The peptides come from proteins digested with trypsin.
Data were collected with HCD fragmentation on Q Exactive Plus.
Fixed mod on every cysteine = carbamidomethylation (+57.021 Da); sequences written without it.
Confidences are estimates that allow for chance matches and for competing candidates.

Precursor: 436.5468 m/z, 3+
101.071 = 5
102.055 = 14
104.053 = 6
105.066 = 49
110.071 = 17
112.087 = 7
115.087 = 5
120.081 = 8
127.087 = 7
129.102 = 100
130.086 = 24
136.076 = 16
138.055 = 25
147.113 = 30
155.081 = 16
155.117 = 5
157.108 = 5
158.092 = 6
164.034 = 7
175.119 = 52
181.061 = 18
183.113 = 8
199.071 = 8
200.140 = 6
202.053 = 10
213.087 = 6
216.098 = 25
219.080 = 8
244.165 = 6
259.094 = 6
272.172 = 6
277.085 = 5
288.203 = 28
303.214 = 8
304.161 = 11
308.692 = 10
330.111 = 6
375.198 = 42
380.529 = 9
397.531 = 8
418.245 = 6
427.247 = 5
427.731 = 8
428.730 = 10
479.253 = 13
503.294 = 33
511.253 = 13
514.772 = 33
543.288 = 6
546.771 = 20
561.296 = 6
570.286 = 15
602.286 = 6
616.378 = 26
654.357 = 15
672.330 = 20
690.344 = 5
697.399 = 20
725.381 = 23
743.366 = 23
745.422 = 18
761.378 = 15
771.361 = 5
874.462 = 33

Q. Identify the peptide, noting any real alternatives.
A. SQAM(ox)EELKAER
Chance of being right: 0.99

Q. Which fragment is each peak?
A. imm. Q at 101.071, imm. E at 102.055, imm. M at 104.053, imm. R-NH3 at 112.087, y(1)-H2O at 157.108, y(1)-NH3 at 158.092, y(1) at 175.119, b(2)-NH3 at 199.071, b(2) at 216.098, y(2) at 304.161, y(5)^2 at 308.692, y(3) at 375.198, y(7)-H2O^2 at 428.730, y(8)-CH4SO^2 at 479.253, y(4) at 503.294, y(8)^2 at 511.253, y(9)-CH4SO^2 at 514.772, y(9)^2 at 546.771, y(10)-NH3^2 at 602.286, y(5) at 616.378, y(6) at 745.422, y(7) at 874.462

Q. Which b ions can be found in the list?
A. b2.

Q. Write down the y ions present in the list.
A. y1, y2, y3, y4, y5, y6, y7, y8 and y9.